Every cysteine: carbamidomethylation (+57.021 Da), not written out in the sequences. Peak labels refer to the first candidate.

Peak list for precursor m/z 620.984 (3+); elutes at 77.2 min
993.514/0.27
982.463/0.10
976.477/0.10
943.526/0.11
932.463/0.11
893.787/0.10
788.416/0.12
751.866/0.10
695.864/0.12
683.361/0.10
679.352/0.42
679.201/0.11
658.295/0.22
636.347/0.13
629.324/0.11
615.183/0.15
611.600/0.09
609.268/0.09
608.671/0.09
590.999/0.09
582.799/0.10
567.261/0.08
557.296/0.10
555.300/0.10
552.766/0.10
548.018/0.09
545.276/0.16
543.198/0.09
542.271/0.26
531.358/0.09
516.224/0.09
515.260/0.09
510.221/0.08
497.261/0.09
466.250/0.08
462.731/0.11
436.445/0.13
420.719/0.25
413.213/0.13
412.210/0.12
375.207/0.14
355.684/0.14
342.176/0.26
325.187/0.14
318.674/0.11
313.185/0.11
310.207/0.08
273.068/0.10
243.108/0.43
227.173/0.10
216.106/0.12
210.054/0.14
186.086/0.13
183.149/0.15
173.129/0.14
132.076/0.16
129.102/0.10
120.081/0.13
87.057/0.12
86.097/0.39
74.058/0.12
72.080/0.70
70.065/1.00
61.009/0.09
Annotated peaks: 679.352 [y5+] | 993.514 [y8+ +NTV] | 497.261 [y8++] | 243.108 [b2+ +NQ] | 342.176 [b3+ +V] | 413.213 [b4+ +A] | 658.295 [b6+ +MN] | 515.260 [y4-NH3+] | 976.477 [y8-NH3+] | 751.866 [y13-NH3++] | 87.057 [a1+] | 325.187 [NPI internal] | 70.065 [Imm-P] | 72.080 [Imm-V] | 86.097 [Imm-L/I] | 120.081 [Imm-F]
What it could be:
1) NQVAMNPINTVFDAK[Carbamyl]R, probability 40%
Measured neutral mass: 1859.930 Da

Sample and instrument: Sample from Morus alba. Experimental condition: material: suspension culture cells; extract: total protein, phenol extraction, tryptic digest. The digest was prepared with trypsin. Tandem mass spectra were obtained on 6550 iFunnel Q-TOF LC/MS by means of CID fragmentation.